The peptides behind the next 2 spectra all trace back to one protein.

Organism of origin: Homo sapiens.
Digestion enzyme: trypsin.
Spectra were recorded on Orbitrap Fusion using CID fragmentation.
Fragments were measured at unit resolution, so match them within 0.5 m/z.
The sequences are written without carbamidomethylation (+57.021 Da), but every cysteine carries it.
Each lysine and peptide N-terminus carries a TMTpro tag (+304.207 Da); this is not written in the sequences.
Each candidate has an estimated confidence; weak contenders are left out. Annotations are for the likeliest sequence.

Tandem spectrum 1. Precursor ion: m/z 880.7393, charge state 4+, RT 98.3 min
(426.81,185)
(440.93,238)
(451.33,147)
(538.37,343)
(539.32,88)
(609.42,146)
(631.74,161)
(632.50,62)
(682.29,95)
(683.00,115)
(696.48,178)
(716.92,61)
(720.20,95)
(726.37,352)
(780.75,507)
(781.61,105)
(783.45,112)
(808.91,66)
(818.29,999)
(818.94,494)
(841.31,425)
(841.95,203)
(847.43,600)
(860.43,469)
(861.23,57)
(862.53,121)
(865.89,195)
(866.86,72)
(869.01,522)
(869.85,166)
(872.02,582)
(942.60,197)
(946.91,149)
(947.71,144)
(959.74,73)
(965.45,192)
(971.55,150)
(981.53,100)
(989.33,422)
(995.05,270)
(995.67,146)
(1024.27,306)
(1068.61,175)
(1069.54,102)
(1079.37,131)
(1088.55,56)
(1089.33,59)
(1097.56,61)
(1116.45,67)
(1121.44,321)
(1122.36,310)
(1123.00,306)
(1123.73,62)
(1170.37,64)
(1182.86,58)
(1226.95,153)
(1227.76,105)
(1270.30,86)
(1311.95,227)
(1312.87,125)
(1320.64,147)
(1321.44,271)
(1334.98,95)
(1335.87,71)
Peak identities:
451.33 y1 +K
538.37 y2 +S
609.42 y3 +A
696.48 y4 +S
783.45 y5 +S
440.93 y6++ +P
981.53 y7 +T
1068.61 y8 +S
1079.37 y15++
1123.00 y16++ +S
1334.98 y19++ +TCY
426.81 b2++ +KD
682.29 b6++
995.67 b9++ +PKP
1088.55 b11++ +SV
726.37 b11+++
1170.37 b12++ +Y
780.75 b12+++
1226.95 b13++ +L
818.29 b13+++
1270.30 b14++ +S
847.43 b14+++
1320.64 b15++ +T
995.05 b19+++
1024.27 b20+++ +S
862.53 y6-H2O
1311.95 b15-H2O++
539.32 y2 13C
1069.54 y8 13C
Putative IDs:
* KDTCYSPKPSVYLSTPSSASK	99%

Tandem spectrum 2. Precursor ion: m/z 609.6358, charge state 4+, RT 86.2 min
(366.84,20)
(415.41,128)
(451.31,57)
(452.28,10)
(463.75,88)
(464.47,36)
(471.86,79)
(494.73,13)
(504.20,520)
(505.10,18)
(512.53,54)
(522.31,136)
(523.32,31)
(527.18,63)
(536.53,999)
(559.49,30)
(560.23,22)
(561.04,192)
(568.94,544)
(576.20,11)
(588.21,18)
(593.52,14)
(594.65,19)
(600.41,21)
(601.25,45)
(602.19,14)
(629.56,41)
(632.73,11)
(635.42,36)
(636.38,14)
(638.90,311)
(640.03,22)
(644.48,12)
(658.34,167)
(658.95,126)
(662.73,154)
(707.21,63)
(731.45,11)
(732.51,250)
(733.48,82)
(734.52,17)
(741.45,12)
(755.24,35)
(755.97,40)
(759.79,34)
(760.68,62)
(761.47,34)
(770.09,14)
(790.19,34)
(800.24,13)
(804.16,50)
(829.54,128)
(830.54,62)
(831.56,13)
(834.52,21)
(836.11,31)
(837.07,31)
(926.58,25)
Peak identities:
451.31 y1 +K
522.31 y2 +A
635.42 y3 +I
732.51 y4 +P
829.54 y5 +P
415.41 y5++
926.58 y6 +P
463.75 y6++
512.53 y7++ +P
561.04 y8++ +P
658.34 b6++
804.16 b9++ +PPP
536.53 b9+++
568.94 b10+++ +P
638.90 b12+++ +PI
662.73 b13+++ +A
504.20 b8+++ or y2-H2O
452.28 y1 13C
523.32 y2 13C
636.38 y3 13C
733.48 y4 13C
830.54 y5 13C
Putative IDs:
* RPEKPVPPPPPIAK	99%

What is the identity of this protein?
CD2-associated protein (CD2AP, Q9Y5K6).

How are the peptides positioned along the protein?
RPEKPVPPPPPIAK (412-425), KDTCYSPKPSVYLSTPSSASK (537-557).

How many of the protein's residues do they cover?
That is 35 of 639 residues, so 5%.